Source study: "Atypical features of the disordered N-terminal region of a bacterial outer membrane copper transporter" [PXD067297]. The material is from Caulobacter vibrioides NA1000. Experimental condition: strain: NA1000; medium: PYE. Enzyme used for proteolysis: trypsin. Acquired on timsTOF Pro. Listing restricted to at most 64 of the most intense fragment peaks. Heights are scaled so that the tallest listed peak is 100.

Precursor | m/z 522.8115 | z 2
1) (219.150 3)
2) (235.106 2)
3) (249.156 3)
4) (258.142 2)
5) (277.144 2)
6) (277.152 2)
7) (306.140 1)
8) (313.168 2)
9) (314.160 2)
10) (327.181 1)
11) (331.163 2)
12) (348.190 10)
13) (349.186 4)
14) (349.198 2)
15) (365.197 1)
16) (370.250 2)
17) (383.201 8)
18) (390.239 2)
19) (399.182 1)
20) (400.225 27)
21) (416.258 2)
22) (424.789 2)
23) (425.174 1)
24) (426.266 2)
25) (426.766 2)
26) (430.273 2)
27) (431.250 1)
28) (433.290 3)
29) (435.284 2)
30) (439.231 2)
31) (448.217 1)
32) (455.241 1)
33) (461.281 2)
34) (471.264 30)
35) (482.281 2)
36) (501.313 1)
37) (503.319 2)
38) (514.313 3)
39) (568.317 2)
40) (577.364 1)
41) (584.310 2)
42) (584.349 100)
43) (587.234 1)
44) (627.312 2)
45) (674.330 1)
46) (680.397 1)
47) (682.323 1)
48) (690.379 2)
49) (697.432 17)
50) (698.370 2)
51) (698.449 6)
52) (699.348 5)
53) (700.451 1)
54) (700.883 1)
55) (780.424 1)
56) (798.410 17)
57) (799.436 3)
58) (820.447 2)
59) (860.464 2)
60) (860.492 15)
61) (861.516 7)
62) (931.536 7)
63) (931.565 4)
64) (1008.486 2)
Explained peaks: 400.225: y3; 471.264: y4; 584.349: y5; 697.432: y6; 860.492: y7; 931.536: y8; 348.190: b3; 461.281: b4; 383.201: y3-NH3; 680.397: y6-NH3; 235.106: internal-AY; 249.156: internal-YI-CO; 277.152: internal-YI; 390.239: internal-YIL
Call: LAYILAPQR (secure)
Calculated monoisotopic mass: 1043.6128 Da | Intensity explained: 66%